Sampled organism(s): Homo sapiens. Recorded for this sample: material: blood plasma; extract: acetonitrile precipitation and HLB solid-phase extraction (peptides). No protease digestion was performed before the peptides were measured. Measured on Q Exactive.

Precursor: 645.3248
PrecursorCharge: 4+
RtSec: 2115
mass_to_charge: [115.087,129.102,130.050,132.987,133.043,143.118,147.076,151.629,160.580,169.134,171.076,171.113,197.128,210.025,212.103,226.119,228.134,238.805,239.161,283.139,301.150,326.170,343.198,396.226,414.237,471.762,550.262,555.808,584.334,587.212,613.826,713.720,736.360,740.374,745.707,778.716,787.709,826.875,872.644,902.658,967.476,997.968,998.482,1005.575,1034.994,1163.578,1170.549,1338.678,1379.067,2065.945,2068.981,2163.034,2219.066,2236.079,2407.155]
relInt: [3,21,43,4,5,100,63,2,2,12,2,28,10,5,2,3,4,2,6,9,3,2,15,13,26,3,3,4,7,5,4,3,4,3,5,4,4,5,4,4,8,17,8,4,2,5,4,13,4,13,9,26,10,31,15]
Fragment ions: y1-17 at 130.05 | imm(C(cam)) at 133.04 | a2 at 143.12 | y1 at 147.08 | internal PV-28 at 169.13 | b2 at 171.11 | internal PV at 197.13 | internal NP at 212.10 | b3 at 228.13 | internal NPA at 283.14 | internal GDK at 301.15 | y3-17 at 326.17 | y3 at 343.20 | internal GDKL at 414.24 | b10^2+ at 550.26 | b6 at 584.33 | internal PEC[+57.0215]EA at 587.21 | y18^2+ at 997.97 | b11 at 1170.55 | b21-17 at 2219.07 | b21 at 2236.08
Peptide matches:
1) AVGDKLPEC[+57.0215]EAVC[+57.0215]GKPKNPANPVQ	0.90
Formula: C109H180N32O36S2; Theoretical neutral mass: 2577.2679 Da; Precursor error: +0.8 ppm; Share of listed intensity explained: 65%